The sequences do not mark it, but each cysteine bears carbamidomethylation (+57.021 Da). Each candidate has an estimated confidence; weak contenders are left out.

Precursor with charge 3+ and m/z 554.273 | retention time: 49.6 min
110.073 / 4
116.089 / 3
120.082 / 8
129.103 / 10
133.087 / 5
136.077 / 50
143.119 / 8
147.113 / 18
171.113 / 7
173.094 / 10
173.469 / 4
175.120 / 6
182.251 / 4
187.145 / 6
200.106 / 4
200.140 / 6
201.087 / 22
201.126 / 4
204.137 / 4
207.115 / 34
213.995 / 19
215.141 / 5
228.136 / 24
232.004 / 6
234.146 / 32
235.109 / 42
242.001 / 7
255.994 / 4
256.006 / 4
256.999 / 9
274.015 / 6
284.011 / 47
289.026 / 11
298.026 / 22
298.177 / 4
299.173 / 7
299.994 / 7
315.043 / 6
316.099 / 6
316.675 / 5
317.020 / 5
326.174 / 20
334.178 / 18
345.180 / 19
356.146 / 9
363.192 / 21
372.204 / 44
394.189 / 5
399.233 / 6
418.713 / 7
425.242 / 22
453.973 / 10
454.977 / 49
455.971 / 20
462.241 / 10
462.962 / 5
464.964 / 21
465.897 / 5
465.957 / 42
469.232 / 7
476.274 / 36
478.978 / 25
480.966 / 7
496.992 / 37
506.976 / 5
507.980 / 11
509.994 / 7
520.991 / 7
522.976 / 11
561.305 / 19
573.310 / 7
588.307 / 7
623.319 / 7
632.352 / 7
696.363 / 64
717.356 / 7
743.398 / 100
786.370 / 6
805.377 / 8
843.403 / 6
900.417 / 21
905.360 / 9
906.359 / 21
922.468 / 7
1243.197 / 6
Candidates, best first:
- YAVQVAEGM(ox)GYLESK: confident
Calculated monoisotopic mass: 1659.7814 Da
Matched intensity: 33%
Cleavages seen: 12 of 14
Source protein: Activated CDC42 kinase 1 (TNK2, Q07912)
Species: Homo sapiens
Labelled peaks: 696.363 (y6); 136.077 (imm(Y)); 235.109 (b2); 476.274 (y4); 207.115 (a2); 234.146 (y2); 363.192 (y3); 900.417 (y8); 561.305 (b5); 345.180 (y3-H2O); 334.178 (b3); 147.113 (y1); 462.241 (b4); 129.103 (y1-H2O); 173.094 (y3-H2O++); 299.173 (int. AVQ); 632.352 (b6); 843.403 (y7)

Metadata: The sample was prepared from Homo sapiens. The proteins were cleaved with trypsin. Fragmented using HCD.